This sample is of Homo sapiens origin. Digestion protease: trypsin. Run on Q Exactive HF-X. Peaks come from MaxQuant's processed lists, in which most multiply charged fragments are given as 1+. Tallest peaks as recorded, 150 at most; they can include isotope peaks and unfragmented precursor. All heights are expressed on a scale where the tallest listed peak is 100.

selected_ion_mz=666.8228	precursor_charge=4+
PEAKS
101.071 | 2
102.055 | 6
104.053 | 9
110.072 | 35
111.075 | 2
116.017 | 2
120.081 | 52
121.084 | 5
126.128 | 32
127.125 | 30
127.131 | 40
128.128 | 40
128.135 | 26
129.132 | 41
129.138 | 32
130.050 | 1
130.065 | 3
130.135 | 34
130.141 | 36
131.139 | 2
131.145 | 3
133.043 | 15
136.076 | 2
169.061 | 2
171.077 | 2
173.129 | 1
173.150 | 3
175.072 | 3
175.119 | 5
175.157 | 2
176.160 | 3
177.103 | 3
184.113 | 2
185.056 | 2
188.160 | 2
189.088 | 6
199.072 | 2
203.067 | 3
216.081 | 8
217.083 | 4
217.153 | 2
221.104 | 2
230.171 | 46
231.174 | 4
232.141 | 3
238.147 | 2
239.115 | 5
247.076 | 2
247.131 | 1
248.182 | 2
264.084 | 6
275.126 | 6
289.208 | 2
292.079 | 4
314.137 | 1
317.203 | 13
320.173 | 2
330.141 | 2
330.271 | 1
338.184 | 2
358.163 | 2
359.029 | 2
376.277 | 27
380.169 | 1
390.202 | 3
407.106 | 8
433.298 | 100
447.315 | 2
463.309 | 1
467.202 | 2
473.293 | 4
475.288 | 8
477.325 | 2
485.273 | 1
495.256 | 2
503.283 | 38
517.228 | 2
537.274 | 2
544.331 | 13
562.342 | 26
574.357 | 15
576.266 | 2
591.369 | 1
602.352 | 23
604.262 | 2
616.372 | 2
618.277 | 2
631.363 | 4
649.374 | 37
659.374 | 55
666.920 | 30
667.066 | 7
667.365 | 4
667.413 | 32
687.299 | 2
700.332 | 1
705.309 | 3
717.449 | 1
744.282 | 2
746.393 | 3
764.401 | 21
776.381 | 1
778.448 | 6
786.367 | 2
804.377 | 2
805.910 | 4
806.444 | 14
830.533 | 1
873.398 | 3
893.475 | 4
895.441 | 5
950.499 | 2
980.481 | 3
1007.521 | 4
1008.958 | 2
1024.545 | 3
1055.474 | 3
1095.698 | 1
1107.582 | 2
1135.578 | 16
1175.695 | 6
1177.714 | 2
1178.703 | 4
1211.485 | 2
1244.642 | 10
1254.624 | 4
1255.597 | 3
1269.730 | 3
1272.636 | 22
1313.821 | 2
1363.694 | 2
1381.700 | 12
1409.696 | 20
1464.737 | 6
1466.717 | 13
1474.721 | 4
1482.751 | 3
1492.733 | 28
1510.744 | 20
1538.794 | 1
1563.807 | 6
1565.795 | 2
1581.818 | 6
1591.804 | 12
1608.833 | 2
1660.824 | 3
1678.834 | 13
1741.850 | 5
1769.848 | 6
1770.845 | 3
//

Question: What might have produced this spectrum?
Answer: (+229.16)-SWVGFSGGQHHTVC(+57.02)MDSEGK(+229.16), 0.99

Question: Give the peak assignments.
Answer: y1 = 376.277 | y2 = 433.298 | y2++ = 217.153 | y3 = 562.342 | y4 = 649.374 | y5 = 764.401 | y6 = 895.441 | y7 = 1055.474 | y9 = 1255.597 | b1 = 317.203 | b2 = 503.283 | b3 = 602.352 | b4 = 659.374 | b5 = 806.444 | b6 = 893.475 | b7 = 950.499 | b8 = 1007.521 | b9 = 1135.578 | b10 = 1272.636 | b11 = 1409.696 | b12 = 1510.744 | b13+++ = 537.274 | b14 = 1769.848 | y3-H2O = 544.331 | y4-H2O = 631.363 | y5-H2O = 746.393 | b2-H2O = 485.273 | b10-H2O = 1254.624 | b12-H2O = 1492.733 | b13-H2O = 1591.804 | a1 = 289.208 | a2 = 475.288 | a3 = 574.357 | a5 = 778.448 | a9 = 1107.582 | a10 = 1244.642 | a11 = 1381.700 | a12 = 1482.751 | a14 = 1741.850 | int(DS-CO) = 175.072 | int(DS-H2O) = 185.056 | int(SE-CO) = 189.088 | int(SE-H2O) = 199.072 | int(DS) = 203.067 | int(SE) = 217.083 | int(HT-H2O) = 221.104 | int(HT) = 239.115 | int(MD) = 247.076 | int(HH-CO) = 247.131 | int(C(+57.02)M-CO) = 264.084 | int(HH) = 275.126 | int(C(+57.02)M) = 292.079 | int(HTV-H2O) = 320.173 | int(SGGQ) = 330.141 | int(HTV) = 338.184 | int(GGQH) = 380.169 | int(C(+57.02)MD) = 407.106 | Q immonium = 101.071 | E immonium = 102.055 | M immonium = 104.053 | H immonium = 110.072 | F immonium = 120.081 | C(cam) immonium = 133.043 | intact tag = 230.171 | reporter ion = 126.128 | reporter ion = 127.125 | reporter ion = 127.131 | reporter ion = 128.128 | reporter ion = 128.135 | reporter ion = 129.132 | reporter ion = 129.138 | reporter ion = 130.135 | reporter ion = 130.141 | reporter ion = 131.139 | reporter ion = 131.145 | H immonium isotope = 111.075 | F immonium isotope = 121.084 | intact tag isotope = 231.174 | b14 isotope = 1770.845

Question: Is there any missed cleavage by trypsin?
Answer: No missed sites.

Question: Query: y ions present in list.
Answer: y1, y2, y3, y4, y5, y6, y7 and y9.